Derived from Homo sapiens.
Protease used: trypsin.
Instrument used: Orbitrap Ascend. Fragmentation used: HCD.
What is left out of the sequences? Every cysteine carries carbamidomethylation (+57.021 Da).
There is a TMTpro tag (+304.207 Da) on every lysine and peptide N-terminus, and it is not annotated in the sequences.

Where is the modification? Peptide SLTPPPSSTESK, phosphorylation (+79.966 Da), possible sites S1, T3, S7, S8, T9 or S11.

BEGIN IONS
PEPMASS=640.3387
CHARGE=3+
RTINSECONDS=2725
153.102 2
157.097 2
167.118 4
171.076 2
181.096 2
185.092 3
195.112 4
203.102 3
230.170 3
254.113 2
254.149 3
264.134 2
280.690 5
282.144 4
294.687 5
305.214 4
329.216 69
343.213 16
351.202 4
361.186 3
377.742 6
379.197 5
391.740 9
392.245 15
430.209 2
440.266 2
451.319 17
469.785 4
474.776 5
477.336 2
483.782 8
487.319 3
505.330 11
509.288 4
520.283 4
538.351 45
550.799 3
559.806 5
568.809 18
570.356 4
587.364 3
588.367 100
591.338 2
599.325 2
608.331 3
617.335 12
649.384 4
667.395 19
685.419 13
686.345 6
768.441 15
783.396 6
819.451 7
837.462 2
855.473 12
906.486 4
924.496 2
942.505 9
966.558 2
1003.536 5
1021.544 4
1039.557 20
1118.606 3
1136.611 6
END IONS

The site is T3: SLT(+79.97)PPPSSTESK. What is seen for b_1 at 392.245 and b_2 at 505.330 fits T3 and does not fit S1. There is a fit between y_8++ at 568.809, y_9++ at 617.335 and y_7 at 1039.557 and T3, and none between y_8++ at 568.809, y_9++ at 617.335 and y_7 at 1039.557 and S7. Checked against y_8++ at 568.809, y_5 at 855.473 and y_7 at 1039.557: T3 fits, no fit for S8.

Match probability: 0.99
Fragment annotation: int. PS-CO = 157.097; int. PP-CO = 167.118; int. PS = 185.092; int. PP = 195.112; int. PPS-H2O = 264.134; int. PPS = 282.144; tag ion = 305.214; int. PPPS = 379.197; b_1 = 392.245; y_1 = 451.319; a_2 = 477.336; b_2-H2O = 487.319; b_2 = 505.330; y_7++ = 520.283; y_2 = 538.351; y_8-H2O++ = 559.806; y_8++ = 568.809; b_3-H3PO4 = 588.367; y_9-H2O++ = 608.331; y_9++ = 617.335; y_3-H2O = 649.384; y_3 = 667.395; b_4-H3PO4 = 685.419; b_3 = 686.345; y_4 = 768.441; b_4 = 783.396; y_5-H2O = 837.462; y_5 = 855.473; y_6-H2O = 924.496; y_6 = 942.505; b_7-H3PO4 = 966.558; y_7-H2O = 1021.544; y_7 = 1039.557; y_8-H2O = 1118.606; y_8 = 1136.611